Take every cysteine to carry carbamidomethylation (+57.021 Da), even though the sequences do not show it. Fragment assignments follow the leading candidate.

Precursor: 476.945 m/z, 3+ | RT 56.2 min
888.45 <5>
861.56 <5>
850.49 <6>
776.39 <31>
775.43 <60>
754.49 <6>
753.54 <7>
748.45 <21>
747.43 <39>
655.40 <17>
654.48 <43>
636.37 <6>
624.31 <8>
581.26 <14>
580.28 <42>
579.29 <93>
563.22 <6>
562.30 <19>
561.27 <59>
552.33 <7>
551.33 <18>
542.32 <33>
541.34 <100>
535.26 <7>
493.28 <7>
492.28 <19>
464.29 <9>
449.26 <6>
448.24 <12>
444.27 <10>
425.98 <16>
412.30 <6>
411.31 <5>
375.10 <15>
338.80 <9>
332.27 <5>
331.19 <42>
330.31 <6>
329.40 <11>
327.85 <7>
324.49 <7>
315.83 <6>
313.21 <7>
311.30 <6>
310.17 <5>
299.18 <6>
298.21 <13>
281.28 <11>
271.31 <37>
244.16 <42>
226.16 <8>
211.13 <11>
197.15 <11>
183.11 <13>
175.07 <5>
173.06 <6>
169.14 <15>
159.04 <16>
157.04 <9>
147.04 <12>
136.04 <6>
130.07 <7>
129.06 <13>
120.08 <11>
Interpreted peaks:
y1 +K: 147.04
y2 +P: 244.16
y3 +S: 331.19
y4 +I: 444.27
y5 +P: 541.34
y5²⁺: 271.31
y6 +L: 654.48
y6²⁺: 327.85
y7 +V: 753.54
y8 +P: 850.49
y8²⁺: 425.98
b4: 492.28
b5 +S: 579.29
b6²⁺ +P: 338.80
b7 +V: 775.43
b8 +L: 888.45
y2-H2O: 226.16
y3-H2O: 313.21
b2-NH3: 211.13
b5-H2O: 561.27
a4: 464.29
a1 or y1-H2O: 129.06
imm. Y: 136.04
y5 M+1: 542.32
b5 M+1: 580.28
y6 M+1: 655.40
b7 M+1: 776.39
Leading candidate: RATYSPVLPISPK, 0.99
Calculated mass: 1427.8136 Da | Cleavages seen: 9 of 12 | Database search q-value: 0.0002 | Precursor neutral mass: 1427.813 Da | Stretches of unproven order: R1-Y4

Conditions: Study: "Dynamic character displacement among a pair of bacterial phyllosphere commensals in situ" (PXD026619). Species listed for the study: Rhizobium sp. Leaf68 and Sphingomonas sp. Leaf257. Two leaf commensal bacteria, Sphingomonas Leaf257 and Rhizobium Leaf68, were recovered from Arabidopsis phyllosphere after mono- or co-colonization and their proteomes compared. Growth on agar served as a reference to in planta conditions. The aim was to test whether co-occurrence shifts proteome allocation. Cleavage enzyme: trypsin. The instrument in this experiment was Orbitrap Fusion; ions were fragmented by HCD. Fragment m/z values are accurate only to about 0.5.